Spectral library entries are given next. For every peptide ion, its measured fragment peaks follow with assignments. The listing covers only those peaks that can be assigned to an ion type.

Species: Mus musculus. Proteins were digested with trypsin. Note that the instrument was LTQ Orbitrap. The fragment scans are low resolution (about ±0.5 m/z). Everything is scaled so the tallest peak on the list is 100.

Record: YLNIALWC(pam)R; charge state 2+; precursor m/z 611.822
```
249.2(15.15) <a2>
349.1(17.98) <y2>
350.3(1.93) <y2 M+1>
391.2(32.64) <b3>
392.2(6.09) <b3 M+1>
473.8(3.28) <y7^2+>
476.4(21.86) <a4>
504.4(24.07) <b4>
505.4(4.50) <b4 M+1>
530.4(5.82) <y8^2+>
535.3(65.48) <y3>
536.3(16.09) <y3 M+1>
547.3(4.39) <a5>
558.4(13.10) <b5-NH3>
559.4(3.88) <b5-NH3 M+1>
575.4(22.77) <b5>
576.4(7.12) <b5 M+1>
648.4(54.64) <y4>
649.4(16.67) <y4 M+1>
660.5(2.78) <a6>
671.5(16.43) <b6-NH3>
672.5(4.39) <b6-NH3 M+1>
688.5(22.72) <b6>
689.5(6.90) <b6 M+1>
719.5(100.00) <y5>
720.5(28.98) <y5 M+1>
832.6(15.43) <y6>
833.5(7.35) <y6 M+1>
857.6(7.85) <b7-NH3>
858.5(2.38) <b7-NH3 M+1>
874.6(7.79) <b7>
875.6(3.56) <b7 M+1>
946.6(42.72) <y7>
947.7(15.91) <y7 M+1>
1048.6(3.22) <b8>
1049.7(2.27) <b8 M+1>
```
Confidence: probable

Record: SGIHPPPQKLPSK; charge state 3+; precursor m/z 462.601
```
295.2(10.52) <b6^2+>
331.4(16.24) <y3 or y9^3+>
343.8(18.68) <b7^2+>
395.3(28.34) <b4>
407.8(17.51) <b8^2+>
444.3(40.22) <y4>
496.6(100.00) <y9^2+>
589.4(13.70) <b6>
620.3(11.75) <b12^2+>
```
Confidence: secure

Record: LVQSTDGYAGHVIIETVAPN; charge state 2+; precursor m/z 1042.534
```
301.2(6.71) <y3>
501.4(9.45) <y5 or a5>
630.3(7.32) <y6>
727.9(7.87) <b14^2+>
743.6(5.42) <y7>
792.4(5.88) <b15^2+>
834.1(47.44) <b16-H2O^2+>
842.9(10.25) <b16^2+>
864.4(4.60) <b8>
883.5(22.09) <b17-H2O^2+>
928.2(46.34) <b18^2+>
1129.6(3.07) <b11>
1149.7(3.70) <y11>
1228.6(3.31) <b12>
1341.7(21.56) <b13>
1342.7(14.82) <b13 M+1>
1440.8(7.42) <y14>
1454.7(25.37) <b14>
1455.7(17.11) <b14 M+1>
1583.8(19.81) <b15>
1584.8(11.40) <b15 M+1>
1684.8(9.47) <b16>
1685.9(4.93) <b16 M+1>
1766.0(15.26) <b17-H2O>
1766.9(10.49) <b17-H2O M+1>
1783.9(63.38) <b17>
1784.8(44.31) <b17 M+1>
1854.9(100.00) <b18>
1855.9(79.49) <b18 M+1>
```
Confidence: secure